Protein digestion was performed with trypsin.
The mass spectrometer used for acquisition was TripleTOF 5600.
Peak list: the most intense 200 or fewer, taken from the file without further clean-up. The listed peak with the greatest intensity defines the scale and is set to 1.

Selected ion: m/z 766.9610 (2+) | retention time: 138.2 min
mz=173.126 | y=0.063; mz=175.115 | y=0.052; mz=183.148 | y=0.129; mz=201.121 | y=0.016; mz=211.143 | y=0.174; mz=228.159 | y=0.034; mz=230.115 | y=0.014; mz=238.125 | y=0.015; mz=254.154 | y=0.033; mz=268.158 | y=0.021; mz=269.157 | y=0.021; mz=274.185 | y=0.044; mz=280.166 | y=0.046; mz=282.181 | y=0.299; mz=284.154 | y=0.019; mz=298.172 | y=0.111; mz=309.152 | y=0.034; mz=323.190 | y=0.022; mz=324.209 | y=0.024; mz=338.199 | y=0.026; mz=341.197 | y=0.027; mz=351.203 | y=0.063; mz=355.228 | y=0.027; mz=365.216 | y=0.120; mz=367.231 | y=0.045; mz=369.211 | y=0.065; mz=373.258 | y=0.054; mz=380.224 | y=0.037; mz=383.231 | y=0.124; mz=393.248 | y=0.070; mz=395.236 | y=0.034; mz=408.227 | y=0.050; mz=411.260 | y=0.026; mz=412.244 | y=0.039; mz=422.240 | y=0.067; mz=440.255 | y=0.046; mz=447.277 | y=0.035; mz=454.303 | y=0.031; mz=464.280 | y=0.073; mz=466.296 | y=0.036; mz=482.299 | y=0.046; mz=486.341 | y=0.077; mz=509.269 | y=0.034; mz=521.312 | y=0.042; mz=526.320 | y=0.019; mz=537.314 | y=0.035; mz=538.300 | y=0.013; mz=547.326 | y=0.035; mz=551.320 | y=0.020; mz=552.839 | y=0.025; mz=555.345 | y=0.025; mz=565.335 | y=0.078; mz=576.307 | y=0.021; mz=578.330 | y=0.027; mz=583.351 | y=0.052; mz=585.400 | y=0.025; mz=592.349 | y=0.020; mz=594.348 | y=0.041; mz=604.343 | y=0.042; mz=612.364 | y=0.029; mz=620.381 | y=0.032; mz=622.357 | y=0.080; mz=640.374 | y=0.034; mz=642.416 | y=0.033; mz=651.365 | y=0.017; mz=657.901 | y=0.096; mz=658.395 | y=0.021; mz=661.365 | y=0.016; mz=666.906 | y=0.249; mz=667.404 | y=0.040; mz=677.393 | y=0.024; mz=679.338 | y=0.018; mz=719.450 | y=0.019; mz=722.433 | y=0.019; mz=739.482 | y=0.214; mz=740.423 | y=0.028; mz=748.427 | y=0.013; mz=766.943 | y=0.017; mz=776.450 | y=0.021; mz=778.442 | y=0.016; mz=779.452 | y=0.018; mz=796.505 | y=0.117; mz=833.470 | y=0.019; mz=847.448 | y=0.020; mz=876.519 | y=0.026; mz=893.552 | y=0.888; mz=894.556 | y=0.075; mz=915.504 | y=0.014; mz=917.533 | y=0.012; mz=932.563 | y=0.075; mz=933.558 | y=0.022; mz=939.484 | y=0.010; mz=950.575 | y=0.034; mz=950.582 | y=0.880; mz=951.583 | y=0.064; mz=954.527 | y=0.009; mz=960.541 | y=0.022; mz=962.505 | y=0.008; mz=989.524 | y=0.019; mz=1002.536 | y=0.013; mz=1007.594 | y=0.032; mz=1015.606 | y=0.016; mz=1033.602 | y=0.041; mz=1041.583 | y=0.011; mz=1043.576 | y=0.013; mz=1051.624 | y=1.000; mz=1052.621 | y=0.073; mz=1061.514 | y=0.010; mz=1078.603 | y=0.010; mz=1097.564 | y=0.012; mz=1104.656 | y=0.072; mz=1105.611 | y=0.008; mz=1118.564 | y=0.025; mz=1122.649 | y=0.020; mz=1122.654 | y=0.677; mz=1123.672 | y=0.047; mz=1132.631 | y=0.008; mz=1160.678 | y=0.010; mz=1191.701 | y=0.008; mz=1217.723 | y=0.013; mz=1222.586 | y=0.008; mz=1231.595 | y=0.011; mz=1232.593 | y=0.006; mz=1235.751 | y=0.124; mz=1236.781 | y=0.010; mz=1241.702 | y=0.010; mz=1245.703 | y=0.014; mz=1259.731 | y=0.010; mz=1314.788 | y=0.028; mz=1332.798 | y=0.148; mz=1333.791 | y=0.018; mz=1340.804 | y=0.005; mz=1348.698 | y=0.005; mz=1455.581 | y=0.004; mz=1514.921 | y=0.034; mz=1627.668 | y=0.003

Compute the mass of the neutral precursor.
1531.907 Da, from (m/z − 1.00728) × 2.

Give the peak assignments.
- 274.185: y2 +VR
- 373.258: y3 +V
- 486.341: y4 +I
- 585.400: y5 +V
- 739.482: y7 +PG
- 796.505: y8 +G
- 893.552: y9 +P
- 447.277: y9²⁺
- 950.575: y10 +G
- 1051.624: y11 +T
- 526.320: y11²⁺
- 1122.654: y12 +A
- 1235.751: y13 +L
- 1332.798: y14 +P
- 666.906: y14²⁺
- 201.121: b2 +SL
- 298.172: b3 +P
- 411.260: b4 +L
- 482.299: b5 +A
- 583.351: b6 +T
- 640.374: b7 +G
- 1160.678: b13
- 1259.731: b14 +V
- 876.519: y9-NH3
- 1033.602: y11-H2O
- 1104.656: y12-H2O
- 552.839: y12-H2O²⁺
- 1217.723: y13-H2O
- 1314.788: y14-H2O
- 657.901: y14-H2O²⁺
- 280.166: b3-H2O
- 393.248: b4-H2O
- 464.280: b5-H2O
- 565.335: b6-H2O
- 622.357: b7-H2O
- 1241.702: b14-H2O
- 1340.804: b15-H2O
- 173.126: a2
- 454.303: a5
- 555.345: a6
- 183.148: internal-LP-CO
- 211.143: internal-LP
- 230.115: internal-ATG
- 282.181: internal-PLA
- 367.231: internal-PGVI
- 383.231: internal-PLAT
- 408.227: internal-PGPGV
- 667.404: y14²⁺ iso1
- 894.556: y9 iso1
- 1052.621: y11 iso1
- 1333.791: y14 iso1

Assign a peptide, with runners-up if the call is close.
  SLPLATGPGPGVIVVR | very strong, 99%

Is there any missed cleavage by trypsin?
No site was missed.